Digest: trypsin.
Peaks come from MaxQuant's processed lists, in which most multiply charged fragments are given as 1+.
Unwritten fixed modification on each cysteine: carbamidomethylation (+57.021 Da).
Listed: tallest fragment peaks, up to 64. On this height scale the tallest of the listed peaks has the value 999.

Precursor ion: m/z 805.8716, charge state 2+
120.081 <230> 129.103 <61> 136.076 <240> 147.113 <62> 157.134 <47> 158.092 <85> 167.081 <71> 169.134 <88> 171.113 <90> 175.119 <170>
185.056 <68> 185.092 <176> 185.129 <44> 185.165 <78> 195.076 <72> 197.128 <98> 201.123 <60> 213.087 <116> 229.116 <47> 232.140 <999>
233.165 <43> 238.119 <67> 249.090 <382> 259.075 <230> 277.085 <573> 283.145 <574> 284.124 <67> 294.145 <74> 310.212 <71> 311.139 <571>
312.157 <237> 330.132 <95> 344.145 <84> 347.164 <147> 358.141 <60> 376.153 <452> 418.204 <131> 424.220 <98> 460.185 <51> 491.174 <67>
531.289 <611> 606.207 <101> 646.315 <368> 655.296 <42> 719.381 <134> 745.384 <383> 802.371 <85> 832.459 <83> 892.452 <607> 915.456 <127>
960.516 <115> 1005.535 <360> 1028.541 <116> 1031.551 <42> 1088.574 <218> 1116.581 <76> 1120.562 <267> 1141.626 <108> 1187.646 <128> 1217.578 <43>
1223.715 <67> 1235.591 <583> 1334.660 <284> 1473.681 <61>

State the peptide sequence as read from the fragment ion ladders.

Precursor m/z 805.8716, charge 2+, neutral mass 1609.729 Da.

Series: y; read from: C-terminus; start: water plus a proton (19.018):
y1 175.119: +156.101 = R
y2 232.140: +57.021 = G
y3 347.164: +115.024 = D
y4 418.204: +71.040 = A
y5 531.289: +113.085 = L/I
y6 646.315: +115.026 = D
y7 745.384: +99.069 = V
y8 892.452: +147.068 = F
y9 1005.535: +113.083 = L/I
y10 1120.562: +115.027 = D
y11 1235.591: +115.029 = D
y12 1334.660: +99.069 = V
From the end of the y ladder to the whole peptide (MH+): 276.08 = a mass that would fit E + M(+15.99)

b ladder, read from the N-terminal end, beginning with a proton (1.007):
b2 277.085: +276.078 = a mass that would fit E + M(+15.99)
b3 376.153: +99.068 = V
b5 606.207: +230.054 = a mass that would fit D + D

Combined: {276.078}VDDLFVDLADGR. These steps give only the mass of each gap. Leu and Ile weigh the same, so both are written L.

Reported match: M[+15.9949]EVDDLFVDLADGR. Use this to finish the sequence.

M[+15.9949]E accounts for the 276.078 gap (calc. 276.078).
The peptide's calculated mass is 1609.729 Da.

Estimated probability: 0.99
Interpreted peaks: Imm-F 120.081 | int(LA-CO) 157.134 | y1-NH3 158.092 | y1 175.119 | int(LA) 185.129 | int(EV-CO) 201.123 | b2-CH4SO 213.087 | int(EV) 229.116 | y2 232.140 | a2 249.090 | b2-H2O 259.075 | b2 277.085 | b3-CH4SO 312.157 | int(VDD) 330.132 | int(EVD) 344.145 | y3 347.164 | b3-H2O 358.141 | b3 376.153 | y4 418.204 | y5 531.289 | b5 606.207 | y6 646.315 | b6-CH4SO 655.296 | y7 745.384 | y8 892.452 | y9 1005.535 | y10 1120.562 | y11-H2O 1217.578 | y11 1235.591 | y12 1334.660